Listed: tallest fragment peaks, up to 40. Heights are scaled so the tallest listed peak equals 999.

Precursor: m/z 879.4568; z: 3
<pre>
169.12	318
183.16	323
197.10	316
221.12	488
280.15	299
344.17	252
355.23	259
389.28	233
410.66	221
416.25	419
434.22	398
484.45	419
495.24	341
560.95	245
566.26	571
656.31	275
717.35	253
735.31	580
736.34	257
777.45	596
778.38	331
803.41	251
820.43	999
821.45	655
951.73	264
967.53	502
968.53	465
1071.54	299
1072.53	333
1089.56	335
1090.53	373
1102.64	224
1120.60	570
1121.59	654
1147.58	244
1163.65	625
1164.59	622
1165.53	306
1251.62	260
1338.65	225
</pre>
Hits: {"TFGGAPGFPLGSPLSSPVFPR(cit)AGFGSK": 0.40}
Fragment assignments:
y5: 495.24
y6: 566.26
y8: 820.43
y8²⁺: 410.66
y9: 967.53
y11: 1163.65
y19²⁺: 951.73
b5: 434.22
b8: 735.31
b12: 1089.56
y8-NH3: 803.41
a2: 221.12
y14³⁺ or y9²⁺: 484.45
b12-H2O or b22²⁺: 1071.54
b8 iso1: 736.34
y8 iso1: 821.45

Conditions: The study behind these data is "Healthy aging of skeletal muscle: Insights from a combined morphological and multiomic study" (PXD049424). Sample from Homo sapiens. Label-free proteomic profiling of healthy human skeletal muscle biopsies from two groups, to describe molecular differences in muscle under physiological conditions. The proteomes of the two groups were compared as part of a combined morphological, transcriptomic and proteomic study. Sample conditions: material: skeletal muscle biopsy; clinical group: healthy (no neuromuscular disorder); extract: whole tissue protein lysate, tryptic digest. The proteins were cleaved with trypsin. Tandem mass spectra were obtained on Orbitrap Fusion Lumos by means of HCD fragmentation. The fragment scans are low resolution (about ±0.5 m/z).